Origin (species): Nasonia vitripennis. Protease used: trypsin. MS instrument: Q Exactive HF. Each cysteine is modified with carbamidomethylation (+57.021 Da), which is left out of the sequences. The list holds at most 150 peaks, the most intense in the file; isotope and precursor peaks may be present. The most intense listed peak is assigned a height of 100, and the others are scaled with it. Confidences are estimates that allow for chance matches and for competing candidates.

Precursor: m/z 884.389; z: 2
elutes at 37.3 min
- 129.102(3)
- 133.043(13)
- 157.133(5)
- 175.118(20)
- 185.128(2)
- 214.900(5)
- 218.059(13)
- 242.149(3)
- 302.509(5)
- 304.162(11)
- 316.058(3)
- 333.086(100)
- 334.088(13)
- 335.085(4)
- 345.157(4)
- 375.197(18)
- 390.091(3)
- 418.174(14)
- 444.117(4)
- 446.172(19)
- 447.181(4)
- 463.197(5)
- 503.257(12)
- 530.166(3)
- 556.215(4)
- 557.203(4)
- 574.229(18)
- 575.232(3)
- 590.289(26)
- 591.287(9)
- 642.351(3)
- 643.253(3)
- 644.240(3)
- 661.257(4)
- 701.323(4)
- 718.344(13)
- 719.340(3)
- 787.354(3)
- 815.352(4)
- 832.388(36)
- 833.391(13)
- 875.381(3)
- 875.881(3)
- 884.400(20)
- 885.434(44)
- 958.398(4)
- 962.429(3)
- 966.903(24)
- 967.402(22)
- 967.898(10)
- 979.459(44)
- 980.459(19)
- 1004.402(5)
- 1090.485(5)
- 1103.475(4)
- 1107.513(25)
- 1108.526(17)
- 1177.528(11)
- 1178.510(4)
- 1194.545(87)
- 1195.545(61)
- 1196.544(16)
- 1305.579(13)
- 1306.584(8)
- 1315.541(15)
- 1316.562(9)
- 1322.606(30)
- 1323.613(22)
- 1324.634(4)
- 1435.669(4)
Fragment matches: 175.118 -> y1 +R; 304.162 -> y2 +E; 375.197 -> y3 +A; 503.257 -> y4 +Q; 590.289 -> y5 +S; 718.344 -> y6 +Q; 832.388 -> y7 +N; 979.459 -> y8 +F; 1107.513 -> y9 +Q; 1194.545 -> y10 +S; 1322.606 -> y11 +Q; 218.059 -> b2 +CG; 333.086 -> b3 +D; 446.172 -> b4 +L; 574.229 -> b5 +Q; 661.257 -> b6 +S; 701.323 -> y6-NH3; 815.352 -> y7-NH3; 962.429 -> y8-NH3; 1090.485 -> y9-NH3; 1177.528 -> y10-NH3; 1305.579 -> y11-NH3; 556.215 -> b5-H2O; 557.203 -> b5-NH3; 643.253 -> b6-H2O; 644.240 -> b6-NH3; 133.043 -> a1; 418.174 -> a4; 875.381 -> prec-H2O²⁺; 242.149 -> internal-LQ; 334.088 -> b3 isotope; 575.232 -> b5 isotope; 591.287 -> y5 isotope; 719.340 -> y6 isotope; 833.391 -> y7 isotope; 875.881 -> prec-H2O²⁺ isotope; 980.459 -> y8 isotope; 1108.526 -> y9 isotope; 1195.545 -> y10 isotope; 1196.544 -> y10 2nd isotope; 1306.584 -> y11-NH3 isotope; 1323.613 -> y11 isotope
Likeliest peptide: CGDLQSQFNQSQAER - near certain, 99%
Mods: only the fixed ones; Formula: C70H110N24O28S; Calculated monoisotopic mass: 1766.7642 Da; Backbone bonds with an ion: 13 of 14; Stretches of unproven order: C1-G2
Probable co-eluting peptide: AICSCEPGYEGNPDVGCHSVECR/3 at m/z 885.02, with 185.128 -> b2; 345.157 -> b3; 787.354 -> y6; 1004.402 -> y8; 1103.475 -> y9; 1315.541 -> y11